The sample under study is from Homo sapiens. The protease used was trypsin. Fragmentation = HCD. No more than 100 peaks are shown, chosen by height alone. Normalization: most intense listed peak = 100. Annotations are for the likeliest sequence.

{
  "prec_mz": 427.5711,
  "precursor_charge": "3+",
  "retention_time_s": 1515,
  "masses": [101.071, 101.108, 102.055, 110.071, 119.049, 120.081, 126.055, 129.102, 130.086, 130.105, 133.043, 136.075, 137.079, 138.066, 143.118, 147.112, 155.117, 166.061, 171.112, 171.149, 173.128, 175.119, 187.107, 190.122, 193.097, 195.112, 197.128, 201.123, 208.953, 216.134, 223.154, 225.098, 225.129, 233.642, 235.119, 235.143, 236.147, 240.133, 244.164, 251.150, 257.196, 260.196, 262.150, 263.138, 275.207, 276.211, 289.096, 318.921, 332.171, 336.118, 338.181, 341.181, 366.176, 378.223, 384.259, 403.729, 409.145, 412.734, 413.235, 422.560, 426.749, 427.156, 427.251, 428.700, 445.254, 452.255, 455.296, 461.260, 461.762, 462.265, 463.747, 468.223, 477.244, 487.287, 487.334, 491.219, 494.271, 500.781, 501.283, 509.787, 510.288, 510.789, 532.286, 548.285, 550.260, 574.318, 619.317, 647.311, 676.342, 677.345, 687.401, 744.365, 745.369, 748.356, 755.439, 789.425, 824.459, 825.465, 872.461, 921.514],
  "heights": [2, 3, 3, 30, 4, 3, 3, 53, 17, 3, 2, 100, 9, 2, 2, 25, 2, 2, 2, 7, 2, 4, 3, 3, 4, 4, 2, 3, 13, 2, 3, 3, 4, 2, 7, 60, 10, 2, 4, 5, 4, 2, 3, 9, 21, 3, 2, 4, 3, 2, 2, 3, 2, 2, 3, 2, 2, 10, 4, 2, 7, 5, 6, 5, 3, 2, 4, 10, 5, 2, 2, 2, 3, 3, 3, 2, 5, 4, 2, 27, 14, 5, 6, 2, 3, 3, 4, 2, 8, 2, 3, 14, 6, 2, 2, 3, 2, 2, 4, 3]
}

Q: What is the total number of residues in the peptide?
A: 11 residues.

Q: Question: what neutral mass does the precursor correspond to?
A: It is 1279.691 Da, since (m/z − 1.00728) × 3 gives that value.

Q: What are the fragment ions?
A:
- 136.075: Imm-Y
- 235.143: a2+
- 129.102: y1-H2O+
- 110.071: Imm-H
- 509.787: y9++
- 147.112: y1+
- 275.207: y2+
- 130.086: y1-NH3+
- 510.288: y9++ 13C
- 461.260: y8++
- 412.734: y7++
- 236.147: a2+ 13C
- 263.138: b2+
- 137.079: Imm-Y 13C
- 235.119: internal-PH
- 532.286: internal-PPHLS
- 251.150: internal-HL
- 461.762: y8++ 13C
- 510.789: y9++ 13C2
- 500.781: y9-H2O++
- 195.112: internal-PP
- 257.196: y2-H2O+
- 413.235: y7++ 13C
- 921.514: y8+
- 574.318: y5+
- 487.287: y4+
- 341.181: internal-PDK
- 445.254: internal-PPHL
- 687.401: y6+
- 130.105: y1-H2O+ 13C
- 276.211: y2+ 13C
- 223.154: internal-HL-CO
- 332.171: internal-PPH
- 201.123: internal-LS
- 187.107: y3-NH3++
- 101.108: Imm-K
- 824.459: y7+
- 501.283: y9-H2O++ 13C
- 197.128: internal-VP
- 452.255: y8-H2O++
- 647.311: internal-PHLSPD
- 338.181: internal-HLS
- 403.729: y7-H2O++
- 825.465: y7+ 13C
- 173.128: internal-LS-CO
- 462.265: y8++ 13C2

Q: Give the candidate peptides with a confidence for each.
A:
1. YVPPHLSPDKK - very high
Probably mixed in: KEVHLGAC(cam)GALK [z=3] - y2+ 260.196, b4+ 494.271, y5+ 548.285, y7+ 676.342, y8+ 789.425